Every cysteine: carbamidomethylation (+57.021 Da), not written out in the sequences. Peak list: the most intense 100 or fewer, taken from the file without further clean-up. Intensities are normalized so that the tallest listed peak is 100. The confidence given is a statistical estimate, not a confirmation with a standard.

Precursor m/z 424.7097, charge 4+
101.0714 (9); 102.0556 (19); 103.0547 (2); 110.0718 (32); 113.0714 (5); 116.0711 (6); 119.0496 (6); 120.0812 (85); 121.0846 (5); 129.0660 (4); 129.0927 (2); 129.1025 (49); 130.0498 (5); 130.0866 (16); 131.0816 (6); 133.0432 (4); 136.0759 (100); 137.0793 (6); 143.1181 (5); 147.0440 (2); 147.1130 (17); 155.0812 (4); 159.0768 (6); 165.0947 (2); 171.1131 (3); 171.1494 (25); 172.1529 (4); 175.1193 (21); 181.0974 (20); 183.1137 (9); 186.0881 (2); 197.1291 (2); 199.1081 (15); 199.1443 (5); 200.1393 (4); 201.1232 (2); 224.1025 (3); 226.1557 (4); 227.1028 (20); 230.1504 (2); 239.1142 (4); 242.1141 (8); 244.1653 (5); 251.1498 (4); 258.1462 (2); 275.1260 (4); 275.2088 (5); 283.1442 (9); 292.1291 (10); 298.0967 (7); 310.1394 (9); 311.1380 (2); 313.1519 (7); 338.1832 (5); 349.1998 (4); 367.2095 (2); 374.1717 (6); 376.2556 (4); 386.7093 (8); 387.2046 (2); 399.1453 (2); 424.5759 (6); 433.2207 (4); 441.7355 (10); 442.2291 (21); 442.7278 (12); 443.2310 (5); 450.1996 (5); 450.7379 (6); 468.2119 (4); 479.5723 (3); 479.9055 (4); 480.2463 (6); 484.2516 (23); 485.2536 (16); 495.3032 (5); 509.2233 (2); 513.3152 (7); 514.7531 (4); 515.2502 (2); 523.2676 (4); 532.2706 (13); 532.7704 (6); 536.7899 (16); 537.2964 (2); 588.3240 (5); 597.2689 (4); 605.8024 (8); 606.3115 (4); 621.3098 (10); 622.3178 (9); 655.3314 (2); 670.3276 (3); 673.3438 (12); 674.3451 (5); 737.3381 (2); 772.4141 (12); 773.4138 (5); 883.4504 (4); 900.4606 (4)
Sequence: ASTPEFYQVCHTKK
Est. probability: 0.99
Modified residues: only the fixed ones
Theoretical neutral mass: 1694.8086 Da
Bonds covered: 12 of 13
Precursor neutral mass: 1694.810 Da
Residues whose order the peaks leave open: A1-S2
Peak identities: 101.0714 = immonium Q, 102.0556 = immonium E, 110.0718 = immonium H, 120.0812 = immonium F, 121.0846 = immonium F isotope, 129.1025 = y1-18, 130.0866 = y1-17, 131.0816 = a2, 133.0432 = immonium C(cam), 136.0759 = immonium Y, 137.0793 = immonium Y isotope, 147.1130 = y1, 159.0768 = b2, 171.1131 = int TP-28, 181.0974 = int TP-18, 199.1081 = int TP, 227.1028 = int PE, 230.1504 = int TK, 239.1142 = int HT, 242.1141 = b3-18, 258.1462 = y6^3, 275.2088 = y2, 283.1442 = int FY-28, 292.1291 = int YQ, 298.0967 = int CH, 311.1380 = int FY, 349.1998 = int HTK-18, 367.2095 = int HTK, 374.1717 = int PEF, 376.2556 = y3, 386.7093 = y6^2, 399.1453 = int CHT, 441.7355 = y7-18^2, 442.2291 = y7-17^2, 442.7278 = y7-17^2 isotope, 443.2310 = y7-17^2 2nd isotope, 450.7379 = y7^2, 468.2119 = b5-18, 479.5723 = y11^3, 479.9055 = y11^3 isotope, 495.3032 = y4-18, 513.3152 = y4, 523.2676 = y8-18^2, 532.2706 = y8^2, 532.7704 = y8^2 isotope, 605.8024 = y9^2, 655.3314 = y5-18, 670.3276 = y10^2, 673.3438 = y5, 674.3451 = y5 isotope, 772.4141 = y6, 773.4138 = y6 isotope, 883.4504 = y7-17

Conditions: Sample from Homo sapiens. Sample details: material: peripheral blood mononuclear cells; treatment: inflammatory stimulation plus dexamethasone; extract: nuclear proteins; method: Q Exactive LC-MS/MS. The data were collected using HCD fragmentation.